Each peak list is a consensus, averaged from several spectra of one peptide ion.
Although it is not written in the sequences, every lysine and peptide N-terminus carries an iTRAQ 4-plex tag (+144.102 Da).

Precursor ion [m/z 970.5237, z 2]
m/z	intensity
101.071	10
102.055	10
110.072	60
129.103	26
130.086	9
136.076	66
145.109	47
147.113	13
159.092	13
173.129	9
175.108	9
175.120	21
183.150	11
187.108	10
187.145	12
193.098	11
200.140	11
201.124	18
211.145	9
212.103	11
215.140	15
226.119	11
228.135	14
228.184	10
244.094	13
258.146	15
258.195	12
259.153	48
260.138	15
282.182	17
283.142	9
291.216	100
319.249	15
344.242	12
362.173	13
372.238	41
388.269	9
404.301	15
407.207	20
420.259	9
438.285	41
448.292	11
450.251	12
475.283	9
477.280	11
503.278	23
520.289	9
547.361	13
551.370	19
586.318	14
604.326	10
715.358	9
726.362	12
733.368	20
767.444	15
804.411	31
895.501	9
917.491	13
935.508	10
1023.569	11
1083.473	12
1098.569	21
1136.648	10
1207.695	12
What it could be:
#1 NIMTEALQQSEIFK (confidence 99%)
Modified residues: only the fixed ones
Source protein: cGMP-dependent protein kinase (PKG, Q8I719)
Position in protein: 284-297
Protein's organism: Plasmodium falciparum
Peak assignments:
Q immonium	101.07
E immonium	102.06
cleaved tag	145.11
b1	259.15
y1	291.22
a2	344.24
b2	372.24
y2	438.29
a3	475.28
b3	503.28
y3	551.37
b4-H2O	586.32
b4	604.33
b5-H2O	715.36
b5	733.37
y5	767.44
b6	804.41
y6	895.50
b7	917.49
y7	1023.57
y8	1136.65
y9	1207.70

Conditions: The sample material stems from Plasmodium falciparum. Fragmentation method: HCD.